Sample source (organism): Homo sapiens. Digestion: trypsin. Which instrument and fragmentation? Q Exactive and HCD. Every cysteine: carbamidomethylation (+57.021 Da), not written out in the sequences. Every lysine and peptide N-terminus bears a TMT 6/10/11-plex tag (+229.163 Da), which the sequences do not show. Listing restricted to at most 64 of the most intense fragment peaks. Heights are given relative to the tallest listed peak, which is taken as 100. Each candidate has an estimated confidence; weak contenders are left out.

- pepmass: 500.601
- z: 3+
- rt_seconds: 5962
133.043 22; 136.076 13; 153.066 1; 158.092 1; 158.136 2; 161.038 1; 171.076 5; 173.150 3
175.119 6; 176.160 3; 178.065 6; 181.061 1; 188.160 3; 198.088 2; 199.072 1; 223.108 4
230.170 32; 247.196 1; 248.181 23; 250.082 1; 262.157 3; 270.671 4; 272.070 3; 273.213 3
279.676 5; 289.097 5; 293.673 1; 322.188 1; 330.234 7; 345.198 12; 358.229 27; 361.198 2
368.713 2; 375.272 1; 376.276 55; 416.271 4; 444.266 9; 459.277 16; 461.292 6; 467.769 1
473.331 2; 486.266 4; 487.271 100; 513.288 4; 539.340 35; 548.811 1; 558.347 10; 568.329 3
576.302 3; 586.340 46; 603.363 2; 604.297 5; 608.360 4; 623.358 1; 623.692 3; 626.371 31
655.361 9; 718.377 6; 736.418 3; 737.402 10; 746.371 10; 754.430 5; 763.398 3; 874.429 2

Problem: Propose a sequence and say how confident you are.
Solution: {"QEVCQSYK": "high"}

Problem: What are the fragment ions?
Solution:
mz,ion
487.271,b2
376.276,y1
586.340,b3
539.340,y2
230.170,cleaved tag
626.371,y3
358.229,b1
133.043,C(cam) immonium
459.277,a2
136.076,Y immonium
737.402,y4-NH3
558.347,a3
746.371,b4
330.234,a1
718.377,a4
754.430,y4
289.097,internal-CQ
608.360,y3-H2O
736.418,y4-H2O
568.329,b3-H2O
368.713,y4-H2O^2
874.429,b5

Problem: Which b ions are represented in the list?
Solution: b1, b2, b3, b4 and b5.

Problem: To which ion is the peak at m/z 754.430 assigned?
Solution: m/z 754.430 corresponds to y4, i.e. the last 4 residues (QSYK), charge 1+.

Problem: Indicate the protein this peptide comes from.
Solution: Annexin A6 (ANXA6, P08133), residues 56 to 63.

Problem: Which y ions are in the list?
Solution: y1, y2, y3 and y4.